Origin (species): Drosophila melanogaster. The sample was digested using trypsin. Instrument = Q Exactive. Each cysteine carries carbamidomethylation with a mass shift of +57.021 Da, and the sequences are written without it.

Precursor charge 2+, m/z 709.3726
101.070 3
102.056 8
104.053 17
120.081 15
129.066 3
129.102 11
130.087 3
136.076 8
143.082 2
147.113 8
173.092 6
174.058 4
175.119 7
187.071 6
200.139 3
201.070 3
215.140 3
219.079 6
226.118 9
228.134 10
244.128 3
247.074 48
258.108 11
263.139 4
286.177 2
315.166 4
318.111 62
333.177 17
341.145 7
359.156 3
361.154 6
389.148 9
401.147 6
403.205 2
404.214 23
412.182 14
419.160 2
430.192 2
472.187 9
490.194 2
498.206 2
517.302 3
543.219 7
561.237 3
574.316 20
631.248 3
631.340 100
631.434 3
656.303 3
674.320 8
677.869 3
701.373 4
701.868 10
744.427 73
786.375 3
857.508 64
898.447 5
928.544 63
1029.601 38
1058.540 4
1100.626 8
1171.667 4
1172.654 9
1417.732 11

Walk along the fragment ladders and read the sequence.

For the precursor at m/z 709.3726 in charge state 2+, the neutral mass is 1416.731 Da.

With water plus a proton (19.018) as the starting point, the y ladder from the C-terminus reads:
y1 147.113: +128.095 = K
y? 333.177: +186.064 = a gap that could be W, or A + D, or E + G
y? 404.214: +71.037 = A
y? 517.302: +113.088 = L/I
y? 574.316: +57.014 = G
y? 631.340: +57.024 = G
y? 744.427: +113.087 = L/I
y? 857.508: +113.081 = L/I
y? 928.544: +71.036 = A
y? 1029.601: +101.057 = T
y? 1100.626: +71.025 = A
y? 1171.667: +71.041 = A
Last y -> MH+ (whole peptide): 246.07 = a gap that could be D + M

b ions, from the N-terminus, starting at a proton (1.007):
b2 247.074: +246.067 = a gap that could be D + M
b3 318.111: +71.037 = A
b4 389.148: +71.037 = A
b5 490.194: +101.046 = T
b6 561.237: +71.043 = A
b7 674.320: +113.083 = L/I

From these steps alone: [246.067 Da]AATALLGGLA[186.064 Da]K. Each L may be isoleucine.

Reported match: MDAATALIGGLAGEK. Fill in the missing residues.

246.067: MD, 246.067 by calculation
186.064: GE, 186.064 by calculation
Total: 1416.728 Da calculated, 1416.731 Da from the precursor.

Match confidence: almost certain
Peak labels:
- 147.11: y1
- 333.18: y3
- 404.21: y4
- 517.30: y5
- 574.32: y6
- 631.34: y7
- 744.43: y8
- 857.51: y9
- 928.54: y10
- 1029.60: y11
- 1100.63: y12
- 1171.67: y13
- 247.07: b2
- 318.11: b3
- 389.15: b4
- 490.19: b5
- 561.24: b6
- 674.32: b7
- 129.10: y1-18
- 130.09: y1-17
- 315.17: y3-18
- 472.19: b5-18
- 543.22: b6-18
- 656.30: b7-18
- 219.08: a2
- 361.15: a4
- 1417.73: prec
- 101.07: int. AG-28
- 129.07: int. AG
- 143.08: int. AA
- 173.09: int. AT
- 187.07: int. DA
- 226.12: int. AAT-18
- 228.13: int. IGG
- 244.13: int. AAT
- 258.11: int. DAA
- 286.18: int. TAL
- 359.16: int. DAAT
- 102.06: E immonium
- 104.05: M immonium